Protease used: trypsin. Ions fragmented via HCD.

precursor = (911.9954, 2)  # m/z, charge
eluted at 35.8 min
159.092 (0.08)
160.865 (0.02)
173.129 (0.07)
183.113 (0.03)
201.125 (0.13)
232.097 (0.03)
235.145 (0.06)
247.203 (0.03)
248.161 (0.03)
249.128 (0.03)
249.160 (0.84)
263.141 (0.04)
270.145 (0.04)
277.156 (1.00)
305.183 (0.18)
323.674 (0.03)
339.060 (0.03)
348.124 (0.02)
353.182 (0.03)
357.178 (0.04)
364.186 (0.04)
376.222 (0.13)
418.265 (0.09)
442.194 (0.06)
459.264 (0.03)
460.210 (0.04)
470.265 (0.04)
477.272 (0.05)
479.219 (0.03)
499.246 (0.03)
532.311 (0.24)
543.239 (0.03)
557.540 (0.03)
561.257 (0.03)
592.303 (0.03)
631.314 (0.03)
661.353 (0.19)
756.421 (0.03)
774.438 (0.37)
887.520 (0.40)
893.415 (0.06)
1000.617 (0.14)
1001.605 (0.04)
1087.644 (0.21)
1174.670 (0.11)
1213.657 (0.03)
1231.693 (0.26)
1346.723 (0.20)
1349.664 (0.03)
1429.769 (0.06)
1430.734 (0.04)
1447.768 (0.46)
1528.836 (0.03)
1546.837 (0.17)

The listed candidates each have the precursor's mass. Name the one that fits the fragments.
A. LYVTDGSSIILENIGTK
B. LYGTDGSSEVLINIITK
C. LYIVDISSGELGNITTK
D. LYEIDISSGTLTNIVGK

The answer is A.

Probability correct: 0.99
Assigned peaks: y2 248.161; y3 305.183; y4 418.265; y5 532.311; y6 661.353; y7 774.438; y8 887.520; y10 1087.644; y11 1174.670; y12 1231.693; y13 1346.723; y14 1447.768; y15 1546.837; b2 277.156; b3 376.222; b4 477.272; b5 592.303; y7-H2O 756.421; y14-H2O 1429.769; y14-NH3 1430.734; y15-H2O 1528.836; b4-H2O 459.264; b6-H2O 631.314; a2 249.160; internal VT-CO 173.129; internal VT-H2O 183.113; internal VT 201.125; internal YV-CO 235.145; internal YV 263.141; internal LEN 357.178; internal YVT 364.186; internal ILEN 470.265; internal YVTD 479.219